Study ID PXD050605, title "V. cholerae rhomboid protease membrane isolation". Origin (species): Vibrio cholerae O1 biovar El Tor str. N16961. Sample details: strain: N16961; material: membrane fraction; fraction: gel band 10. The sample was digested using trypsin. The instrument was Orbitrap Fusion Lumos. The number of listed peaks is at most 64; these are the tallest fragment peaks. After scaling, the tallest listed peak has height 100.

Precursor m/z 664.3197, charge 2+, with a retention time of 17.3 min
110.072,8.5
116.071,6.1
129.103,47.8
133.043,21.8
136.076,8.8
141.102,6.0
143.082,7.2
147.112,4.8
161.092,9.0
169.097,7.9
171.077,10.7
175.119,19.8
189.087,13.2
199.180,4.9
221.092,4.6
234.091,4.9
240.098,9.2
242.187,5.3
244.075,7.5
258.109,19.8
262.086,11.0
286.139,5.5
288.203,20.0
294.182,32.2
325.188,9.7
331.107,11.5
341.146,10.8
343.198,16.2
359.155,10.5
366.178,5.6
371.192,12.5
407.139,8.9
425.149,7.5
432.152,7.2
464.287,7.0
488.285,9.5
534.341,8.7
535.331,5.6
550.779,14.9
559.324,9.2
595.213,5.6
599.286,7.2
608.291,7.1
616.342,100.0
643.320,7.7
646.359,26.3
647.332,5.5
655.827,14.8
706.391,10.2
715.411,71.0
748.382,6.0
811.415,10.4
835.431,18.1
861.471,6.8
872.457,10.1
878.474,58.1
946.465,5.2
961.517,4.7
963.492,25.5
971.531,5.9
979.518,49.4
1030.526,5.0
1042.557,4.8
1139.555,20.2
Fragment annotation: 175.12 [y1], 288.20 [y2], 488.29 [y4], 559.32 [y5], 616.34 [y6], 715.41 [y7], 878.47 [y8], 979.52 [y9], 1139.56 [y10], 189.09 [b2], 961.52 [y9-18], 171.08 [b2-18], 331.11 [b3-18], 432.15 [b4-18], 595.21 [b5-18], 161.09 [a2], 143.08 [int. AA], 234.09 [int. TC[+57.0215]-28], 244.08 [int. TC[+57.0215]-18], 262.09 [int. TC[+57.0215]], 407.14 [int. C[+57.0215]TY-18], 425.15 [int. C[+57.0215]TY], 133.04 [imm. C(cam)], 136.08 [imm. Y]
Likeliest peptide: STC[+57.0215]TYVGAAELR - very strong, 99%
Mods: carbamidomethylation on C3 | Formula: C55H90N16O20S | Error: +0.8 ppm | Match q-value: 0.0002 | Observed mass: 1326.625 Da | Residues whose order the peaks leave open: S1-T2, A9-E10